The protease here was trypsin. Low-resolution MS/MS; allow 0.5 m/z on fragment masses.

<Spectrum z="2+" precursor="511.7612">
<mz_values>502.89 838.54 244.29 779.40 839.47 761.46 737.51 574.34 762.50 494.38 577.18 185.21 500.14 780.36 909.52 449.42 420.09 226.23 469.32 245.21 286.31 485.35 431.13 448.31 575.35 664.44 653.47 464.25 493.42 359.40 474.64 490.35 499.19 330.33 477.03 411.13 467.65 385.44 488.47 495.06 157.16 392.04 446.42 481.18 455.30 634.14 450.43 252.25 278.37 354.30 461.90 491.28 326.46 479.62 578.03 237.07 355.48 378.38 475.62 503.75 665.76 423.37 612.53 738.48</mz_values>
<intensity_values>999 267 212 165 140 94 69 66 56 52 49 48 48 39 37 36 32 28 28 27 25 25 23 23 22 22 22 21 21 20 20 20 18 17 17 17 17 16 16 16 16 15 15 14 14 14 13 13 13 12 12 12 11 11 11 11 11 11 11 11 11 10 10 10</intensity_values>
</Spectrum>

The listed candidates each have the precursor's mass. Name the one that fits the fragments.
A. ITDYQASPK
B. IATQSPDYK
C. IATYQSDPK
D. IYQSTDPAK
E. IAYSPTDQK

The answer is C.

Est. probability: 0.99
What each peak is: b2 185.21, y2-H2O 226.23, y2 244.29, b3 286.31, y3 359.40, b4 449.42, b4 isotope 450.43, precursor-H2O(2+) 502.89, y5 574.34, y5 isotope 575.35, b6 664.44, y6 737.51, y6 isotope 738.48, b7-H2O 761.46, b7 779.40, b7 isotope 780.36, y7 838.54, y7 isotope 839.47, y8 909.52